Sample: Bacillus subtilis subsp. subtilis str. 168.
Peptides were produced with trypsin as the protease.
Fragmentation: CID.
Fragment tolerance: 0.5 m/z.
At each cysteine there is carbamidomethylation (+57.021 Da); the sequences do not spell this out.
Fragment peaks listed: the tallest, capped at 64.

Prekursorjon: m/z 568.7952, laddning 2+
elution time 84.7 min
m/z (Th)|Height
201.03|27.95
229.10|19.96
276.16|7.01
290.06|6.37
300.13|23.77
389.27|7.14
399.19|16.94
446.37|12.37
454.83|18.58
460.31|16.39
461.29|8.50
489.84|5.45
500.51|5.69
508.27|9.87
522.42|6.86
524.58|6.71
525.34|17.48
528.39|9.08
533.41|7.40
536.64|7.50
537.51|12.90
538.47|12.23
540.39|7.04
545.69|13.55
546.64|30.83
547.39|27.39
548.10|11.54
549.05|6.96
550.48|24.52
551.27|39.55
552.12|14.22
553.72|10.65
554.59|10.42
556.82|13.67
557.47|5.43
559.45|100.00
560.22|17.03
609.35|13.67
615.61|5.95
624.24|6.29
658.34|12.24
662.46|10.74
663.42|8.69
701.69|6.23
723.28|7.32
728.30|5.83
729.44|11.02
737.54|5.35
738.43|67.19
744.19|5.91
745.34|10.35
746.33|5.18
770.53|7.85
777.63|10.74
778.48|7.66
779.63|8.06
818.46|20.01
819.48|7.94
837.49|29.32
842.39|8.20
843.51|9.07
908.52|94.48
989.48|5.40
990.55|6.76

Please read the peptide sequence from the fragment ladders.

Precursor m/z = 568.7952, charge = 2+, neutral mass = 1135.576 Da.

y ladder, starting at 19.018 for water plus a proton, read from the C-terminus:
y? 522.42: +503.40 = a gap of unknown composition
y? 609.35: +86.93 = S
y? 738.43: +129.08 = E
y? 837.49: +99.06 = V
y? 908.52: +71.03 = A
From the last y ion to the whole peptide (MH+): 228.06 = a gap that could be D + L/I, or E + V, or M + P, or N + N

b ions, from the N-terminus, starting at a proton (1.007):
b2 229.10: +228.09 = a gap that could be D + L/I, or E + V, or M + P, or N + N
b3 300.13: +71.03 = A
b4 399.19: +99.06 = V
b5 528.39: +129.20 = E
b? 843.51: +315.12 = a gap that could be E + W
b? 990.55: +147.04 = F
Whole peptide (MH+, less water) minus the last b ion: 128.02 = K/Q

From b 843.51, y 522.42 and the neutral mass: 228.34 = a gap that could be D + L/I, or E + V, or M + P, or N + N

Sequence with mass gaps: <228.09>AVES<228.34>F(K/Q).

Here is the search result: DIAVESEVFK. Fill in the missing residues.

DI weighs 228.111, for the gap of 228.09.
EV weighs 228.111, for the gap of 228.34.
Total: 1135.576 Da calculated, 1135.576 Da from the precursor.

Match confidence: high
Peak labels:
ion	m/z
b2+	229.10
y2-H2O+	276.16
b3+	300.13
b4+	399.19
y8++	454.83
y4+	522.42
b5+	528.39
p-H2O++	559.45
y5+	609.35
y6+	738.43
y7+	837.49
b8+	843.51
y8+	908.52
b9+	990.55